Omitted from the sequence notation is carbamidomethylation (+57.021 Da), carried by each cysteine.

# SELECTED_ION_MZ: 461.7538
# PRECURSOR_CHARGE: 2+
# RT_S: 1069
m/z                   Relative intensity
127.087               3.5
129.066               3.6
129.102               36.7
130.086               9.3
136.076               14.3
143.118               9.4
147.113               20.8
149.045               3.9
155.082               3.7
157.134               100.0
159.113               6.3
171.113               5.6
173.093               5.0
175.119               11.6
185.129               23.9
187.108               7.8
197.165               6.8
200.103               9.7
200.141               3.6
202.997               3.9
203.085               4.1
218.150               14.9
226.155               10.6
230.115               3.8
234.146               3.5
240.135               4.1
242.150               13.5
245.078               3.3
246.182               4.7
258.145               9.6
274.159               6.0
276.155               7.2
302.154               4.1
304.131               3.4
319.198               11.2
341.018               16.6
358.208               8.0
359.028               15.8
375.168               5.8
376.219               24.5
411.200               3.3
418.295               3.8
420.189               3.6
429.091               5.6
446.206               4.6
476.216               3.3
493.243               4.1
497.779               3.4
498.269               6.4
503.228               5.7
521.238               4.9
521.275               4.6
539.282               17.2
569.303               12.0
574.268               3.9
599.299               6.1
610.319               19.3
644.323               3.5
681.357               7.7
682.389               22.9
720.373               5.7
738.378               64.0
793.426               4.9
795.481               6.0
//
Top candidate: ALGAAYGTAK (prob. 99%)
Modifications: none; Formula: C41H67N11O13; Theoretical neutral mass: 921.4920 Da; Matched intensity: 64%; Bonds covered: 8 of 9; Protein: V-type proton ATPase 16 kDa proteolipid subunit c (ATP6V0C, P27449); Location: 27-36; Observed mass: 921.493 Da; Order not shown by the fragments: A1-L2
What each peak is:
129.066: int(GA)
129.102: y1-H2O
130.086: y1-NH3
136.076: imm(Y)
143.118: int(LG-CO)
147.113: y1
155.082: int(TA-H2O)
157.134: a2
171.113: int(LG)
173.093: int(TA)
185.129: b2
200.103: int(GAA)
200.141: y2-H2O
218.150: y2
230.115: int(GTA)
242.150: b3
319.198: y3
358.208: y4-H2O
376.219: y4
521.275: y5-H2O
539.282: y5
610.319: y6
681.357: y7
720.373: y8-H2O
738.378: y8

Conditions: Sampled organism(s): Homo sapiens. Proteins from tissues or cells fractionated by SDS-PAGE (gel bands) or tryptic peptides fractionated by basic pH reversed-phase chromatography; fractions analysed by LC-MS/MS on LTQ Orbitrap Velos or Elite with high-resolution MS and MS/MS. Conditions of this sample: clinical group: histologically normal; time: adult; material: monocytes; extract: basic reversed-phase peptide fractionation; method: basic reversed-phase fractionation, LTQ Orbitrap Elite; fraction: 18. The peptide ions were fragmented by HCD.